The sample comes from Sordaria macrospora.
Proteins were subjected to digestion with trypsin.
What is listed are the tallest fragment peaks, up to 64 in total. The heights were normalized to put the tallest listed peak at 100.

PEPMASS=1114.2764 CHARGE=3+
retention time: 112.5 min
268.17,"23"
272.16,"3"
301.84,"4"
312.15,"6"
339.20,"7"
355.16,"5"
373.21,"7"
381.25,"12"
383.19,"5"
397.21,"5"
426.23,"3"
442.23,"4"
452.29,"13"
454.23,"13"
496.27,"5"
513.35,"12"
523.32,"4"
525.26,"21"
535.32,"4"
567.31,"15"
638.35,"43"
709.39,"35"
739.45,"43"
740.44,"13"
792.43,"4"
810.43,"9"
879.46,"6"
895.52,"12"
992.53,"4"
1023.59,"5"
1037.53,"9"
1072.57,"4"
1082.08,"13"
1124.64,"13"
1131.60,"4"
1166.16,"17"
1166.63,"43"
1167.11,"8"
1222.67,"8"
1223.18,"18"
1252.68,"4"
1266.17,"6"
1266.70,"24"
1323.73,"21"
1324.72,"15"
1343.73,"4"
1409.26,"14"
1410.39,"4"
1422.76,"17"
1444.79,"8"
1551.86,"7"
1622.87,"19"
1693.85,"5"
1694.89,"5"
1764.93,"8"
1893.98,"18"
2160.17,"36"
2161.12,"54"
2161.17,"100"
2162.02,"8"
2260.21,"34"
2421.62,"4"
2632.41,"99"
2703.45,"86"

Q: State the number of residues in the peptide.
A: 34 residues in total.

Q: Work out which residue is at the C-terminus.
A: Arginine, i.e. R.

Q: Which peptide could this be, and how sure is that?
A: AADPVALATSIAVPAVEAAAEVAQTQGVPEPLKR (0.99)

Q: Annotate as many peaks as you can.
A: [(513.35, "y4"), (739.45, "y6"), (895.52, "y8"), (1023.59, "y9"), (1124.64, "y10"), (1252.68, "y11"), (1323.73, "y12"), (1551.86, "y14"), (1622.87, "y15"), (1764.93, "y17"), (1893.98, "y18"), (2161.17, "y21"), (2260.21, "y22"), (1222.67, "y24++"), (1266.17, "y25++"), (2632.41, "y26"), (2703.45, "y27"), (355.16, "b4"), (454.23, "b5"), (525.26, "b6"), (638.35, "b7"), (709.39, "b8"), (810.43, "b9"), (1072.57, "y21-NH3++"), (1343.73, "y27-NH3++"), (792.43, "b9-H2O"), (879.46, "b10-H2O"), (992.53, "b11-H2O"), (426.23, "a5"), (268.17, "int. PVA"), (272.16, "int. SIA"), (312.15, "int. DPV"), (339.20, "int. AVPA"), (373.21, "int. LATS"), (381.25, "int. PVAL"), (383.19, "int. ADPV"), (397.21, "int. PAVE"), (452.29, "int. PVALA"), (1223.18, "y24++ isotope")]

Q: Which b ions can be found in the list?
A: b4, b5, b6, b7, b8 and b9.

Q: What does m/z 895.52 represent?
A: m/z 895.52 corresponds to y8, i.e. the last 8 residues (GVPEPLKR), charge 1+.